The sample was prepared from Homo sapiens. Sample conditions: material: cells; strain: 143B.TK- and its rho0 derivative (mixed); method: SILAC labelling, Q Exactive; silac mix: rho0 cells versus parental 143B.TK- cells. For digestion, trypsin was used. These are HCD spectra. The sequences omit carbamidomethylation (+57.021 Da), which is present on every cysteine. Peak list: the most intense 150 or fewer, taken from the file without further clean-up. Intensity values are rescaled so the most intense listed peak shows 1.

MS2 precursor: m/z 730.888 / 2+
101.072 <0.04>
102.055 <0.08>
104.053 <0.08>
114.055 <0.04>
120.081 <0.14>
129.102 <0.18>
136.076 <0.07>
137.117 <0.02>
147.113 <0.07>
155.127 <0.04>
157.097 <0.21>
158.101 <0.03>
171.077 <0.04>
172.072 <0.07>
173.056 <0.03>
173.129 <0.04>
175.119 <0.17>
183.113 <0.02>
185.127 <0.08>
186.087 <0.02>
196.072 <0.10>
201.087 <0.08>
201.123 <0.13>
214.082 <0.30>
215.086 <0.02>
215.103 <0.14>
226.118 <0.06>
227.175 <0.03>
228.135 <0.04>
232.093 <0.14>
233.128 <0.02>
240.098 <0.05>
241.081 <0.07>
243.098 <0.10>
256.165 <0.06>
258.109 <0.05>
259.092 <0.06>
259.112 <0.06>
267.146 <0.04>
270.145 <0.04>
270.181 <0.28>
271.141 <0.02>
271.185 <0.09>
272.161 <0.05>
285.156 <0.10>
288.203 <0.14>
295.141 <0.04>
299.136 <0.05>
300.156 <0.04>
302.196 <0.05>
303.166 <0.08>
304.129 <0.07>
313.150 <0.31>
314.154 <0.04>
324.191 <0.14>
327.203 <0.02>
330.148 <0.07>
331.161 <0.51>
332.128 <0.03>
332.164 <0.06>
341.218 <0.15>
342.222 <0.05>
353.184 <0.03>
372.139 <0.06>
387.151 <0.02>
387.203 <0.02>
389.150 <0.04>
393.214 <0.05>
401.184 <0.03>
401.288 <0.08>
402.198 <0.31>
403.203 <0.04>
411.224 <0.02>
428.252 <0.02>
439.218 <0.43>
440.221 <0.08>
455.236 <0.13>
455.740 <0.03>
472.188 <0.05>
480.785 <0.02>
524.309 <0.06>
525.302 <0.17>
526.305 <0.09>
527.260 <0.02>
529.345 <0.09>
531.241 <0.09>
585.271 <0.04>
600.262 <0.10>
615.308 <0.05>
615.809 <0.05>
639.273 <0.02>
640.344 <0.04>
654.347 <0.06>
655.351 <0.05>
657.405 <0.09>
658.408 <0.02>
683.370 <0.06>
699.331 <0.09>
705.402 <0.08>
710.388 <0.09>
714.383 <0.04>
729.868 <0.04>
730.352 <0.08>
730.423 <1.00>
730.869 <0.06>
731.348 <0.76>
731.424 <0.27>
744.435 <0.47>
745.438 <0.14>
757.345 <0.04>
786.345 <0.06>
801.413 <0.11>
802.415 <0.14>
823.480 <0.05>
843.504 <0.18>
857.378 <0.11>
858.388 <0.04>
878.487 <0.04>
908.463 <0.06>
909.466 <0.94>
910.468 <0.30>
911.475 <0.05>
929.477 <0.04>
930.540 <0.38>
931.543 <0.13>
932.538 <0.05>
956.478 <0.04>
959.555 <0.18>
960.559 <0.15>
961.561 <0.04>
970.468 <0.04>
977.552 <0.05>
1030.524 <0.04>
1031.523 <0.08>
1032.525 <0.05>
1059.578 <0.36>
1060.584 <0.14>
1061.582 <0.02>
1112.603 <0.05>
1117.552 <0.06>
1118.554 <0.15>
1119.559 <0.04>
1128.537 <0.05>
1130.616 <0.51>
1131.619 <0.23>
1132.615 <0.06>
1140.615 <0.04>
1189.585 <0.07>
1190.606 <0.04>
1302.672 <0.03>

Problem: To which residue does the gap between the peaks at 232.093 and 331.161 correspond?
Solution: Delta = 99.068; match: valine (V) (residue mass 99.068).

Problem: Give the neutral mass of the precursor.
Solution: 1459.761 Da; that is (m/z − 1.00728) times 2.

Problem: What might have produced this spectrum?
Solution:
- [Carbamyl]-STVAESVSQQILR, 99%

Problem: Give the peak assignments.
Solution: 101.072 -> immonium Q, 102.055 -> immonium E, 175.119 -> y1, 214.082 -> b2-H2O, 215.086 -> b2-H2O isotope, 232.093 -> b2, 272.161 -> int TVA, 288.203 -> y2, 300.156 -> int VAE, 303.166 -> a3, 313.150 -> b3-H2O, 314.154 -> b3-H2O isotope, 331.161 -> b3, 332.164 -> b3 isotope, 401.288 -> y3, 402.198 -> b4, 403.203 -> b4 isotope, 529.345 -> y4, 531.241 -> b5, 600.262 -> b6-H2O, 657.405 -> y5, 658.408 -> y5 isotope, 699.331 -> b7-H2O, 744.435 -> y6, 745.438 -> y6 isotope, 843.504 -> y7, 930.540 -> y8, 931.543 -> y8 isotope, 932.538 -> y8 2nd isotope, 1059.578 -> y9, 1060.584 -> y9 isotope, 1061.582 -> y9 2nd isotope, 1112.603 -> y10-H2O, 1130.616 -> y10, 1131.619 -> y10 isotope, 1132.615 -> y10 2nd isotope

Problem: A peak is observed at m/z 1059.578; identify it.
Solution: m/z 1059.578 is assigned as y9, that is, the last 9 residues (ESVSQQILR), charge 1+.

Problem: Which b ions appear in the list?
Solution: b2, b3, b4 and b5.

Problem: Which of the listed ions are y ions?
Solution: y1, y2, y3, y4, y5, y6, y7, y8, y9 and y10.

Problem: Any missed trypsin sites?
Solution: No missed cleavages.